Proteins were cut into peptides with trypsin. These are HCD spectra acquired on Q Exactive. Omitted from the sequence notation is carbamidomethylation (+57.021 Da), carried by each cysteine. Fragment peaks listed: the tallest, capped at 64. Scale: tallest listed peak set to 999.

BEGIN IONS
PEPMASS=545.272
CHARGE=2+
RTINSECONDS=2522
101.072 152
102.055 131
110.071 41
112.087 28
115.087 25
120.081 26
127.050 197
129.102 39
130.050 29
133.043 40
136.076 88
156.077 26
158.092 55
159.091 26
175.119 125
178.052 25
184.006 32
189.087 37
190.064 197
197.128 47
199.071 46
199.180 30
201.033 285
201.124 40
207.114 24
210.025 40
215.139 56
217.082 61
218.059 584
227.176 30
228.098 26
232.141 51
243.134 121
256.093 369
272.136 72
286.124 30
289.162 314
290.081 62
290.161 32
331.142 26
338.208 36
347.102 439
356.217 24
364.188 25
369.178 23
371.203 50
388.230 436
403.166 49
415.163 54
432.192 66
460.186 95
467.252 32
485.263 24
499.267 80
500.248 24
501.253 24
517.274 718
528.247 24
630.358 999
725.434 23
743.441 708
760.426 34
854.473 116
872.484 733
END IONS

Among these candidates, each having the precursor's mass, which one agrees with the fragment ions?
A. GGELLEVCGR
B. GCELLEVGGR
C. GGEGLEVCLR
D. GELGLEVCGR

GCELLEVGGR, option B. Matching b and y ions: 2 for A, 11 for B, 1 for C and 2 for D.

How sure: very high, 99%
Peak assignments:
175.119,y1
232.141,y2
289.162,y3
388.230,y4
517.274,y5
630.358,y6
743.441,y7
872.484,y8
218.059,b2
347.102,b3
460.186,b4
158.092,y1-NH3
272.136,y3-NH3
371.203,y4-NH3
499.267,y5-H2O
500.248,y5-NH3
725.434,y7-H2O
854.473,y8-H2O
190.064,a2
432.192,a4
199.180,LL-CO internal
215.139,EL-CO internal
227.176,LL internal
243.134,EL internal
290.081,CE internal
338.208,ELL-H2O internal
356.217,ELL internal
403.166,CEL internal
485.263,ELLE internal
102.055,Imm-E
112.087,Imm-R-NH3
133.043,Imm-C(cam)